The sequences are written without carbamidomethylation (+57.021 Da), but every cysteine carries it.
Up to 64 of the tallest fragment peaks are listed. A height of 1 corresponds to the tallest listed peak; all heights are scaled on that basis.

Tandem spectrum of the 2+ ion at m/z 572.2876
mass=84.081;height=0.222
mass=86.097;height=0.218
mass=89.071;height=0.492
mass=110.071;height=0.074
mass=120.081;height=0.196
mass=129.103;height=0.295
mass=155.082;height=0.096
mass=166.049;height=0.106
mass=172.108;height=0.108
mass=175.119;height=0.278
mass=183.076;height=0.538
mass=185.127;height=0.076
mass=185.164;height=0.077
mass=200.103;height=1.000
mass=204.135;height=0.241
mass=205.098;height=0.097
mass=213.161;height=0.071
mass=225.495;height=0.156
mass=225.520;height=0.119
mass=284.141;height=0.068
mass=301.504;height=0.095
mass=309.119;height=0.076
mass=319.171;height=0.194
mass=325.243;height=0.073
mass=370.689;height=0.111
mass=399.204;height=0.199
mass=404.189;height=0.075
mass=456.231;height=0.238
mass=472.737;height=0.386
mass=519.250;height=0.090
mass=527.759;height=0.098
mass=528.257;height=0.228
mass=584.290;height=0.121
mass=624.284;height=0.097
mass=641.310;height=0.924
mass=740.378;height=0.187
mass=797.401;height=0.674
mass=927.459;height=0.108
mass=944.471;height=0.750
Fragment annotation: [(175.12, "y1 +R"), (319.17, "y3 +GS"), (456.23, "y4 +H"), (584.29, "y5 +Q"), (641.31, "y6 +G"), (740.38, "y7 +V"), (370.69, "y7(2+)"), (797.40, "y8 +G"), (399.20, "y8(2+)"), (944.47, "y9 +F"), (472.74, "y9(2+)"), (200.10, "b2 +AQ"), (404.19, "b4 +FG"), (624.28, "y6-NH3"), (527.76, "y10-H2O(2+)"), (528.26, "y10-NH3(2+)"), (183.08, "b2-NH3"), (172.11, "a2"), (205.10, "internal FG"), (110.07, "imm H"), (120.08, "imm F")]
Leading candidate: AQFGVGQHGSR
Confidence: 99%
Runners-up: none
Modifications: none; Formula: C48H74N18O15

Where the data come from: In terms of species, the sample is from Streptomyces peucetius subsp. caesius. Digestion: trypsin. Instrument and fragmentation method: Q Exactive HF, HCD.